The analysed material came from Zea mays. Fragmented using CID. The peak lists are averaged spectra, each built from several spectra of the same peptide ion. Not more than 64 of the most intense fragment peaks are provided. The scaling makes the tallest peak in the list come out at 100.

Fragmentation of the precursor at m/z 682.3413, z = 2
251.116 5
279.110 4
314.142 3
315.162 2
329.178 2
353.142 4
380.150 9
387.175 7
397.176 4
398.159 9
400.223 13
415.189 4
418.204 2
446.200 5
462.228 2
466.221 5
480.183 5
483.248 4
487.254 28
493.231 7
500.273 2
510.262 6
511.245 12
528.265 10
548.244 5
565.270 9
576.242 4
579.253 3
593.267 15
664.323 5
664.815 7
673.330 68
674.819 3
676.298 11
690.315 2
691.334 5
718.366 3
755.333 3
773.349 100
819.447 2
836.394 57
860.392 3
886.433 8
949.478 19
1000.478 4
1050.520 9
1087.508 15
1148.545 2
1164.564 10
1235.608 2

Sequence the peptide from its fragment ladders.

The neutral mass of the precursor (m/z 682.3413, 2+) is 1362.668 Da.

y series, C-terminal residue first, counted from water plus a proton (19.018):
y? 400.223: +381.205 = an unassigned stretch
y? 487.254: +87.031 = S
y? 673.330: +186.076 = W
y? 836.394: +163.064 = Y
y? 949.478: +113.084 = L/I
y? 1050.520: +101.042 = T
y? 1164.564: +114.044 = N
y? 1235.608: +71.044 = A
Last y -> MH+ (whole peptide): 128.07 = Q

The b ions, taken from the N-terminus, build up from a proton (1.007):
b? 314.142: +313.135 = an unassigned stretch
b? 415.189: +101.047 = T
b? 528.265: +113.076 = L/I
b? 691.334: +163.069 = Y

Result: QANTLYWS[381.205 Da], incomplete where a mass is shown. I and L are not distinguished.

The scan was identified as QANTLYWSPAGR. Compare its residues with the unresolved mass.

381.205 = PAGR (calculated 381.212)
The peptide's calculated mass is 1362.668 Da.

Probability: 99%
Ions assigned: y6 673.330; y7 836.394; y5 487.254; y8 949.478; y4 400.223; b5-NH3 511.245; b5 528.265; y10 1164.564; y9 1050.520; b4-NH3 398.159; b5-H2O 510.262; b6 691.334; b4 415.189; b4-H2O 397.176; b3 314.142; b7-NH3 860.392; y11 1235.608; internal NTL 329.178; a5 500.273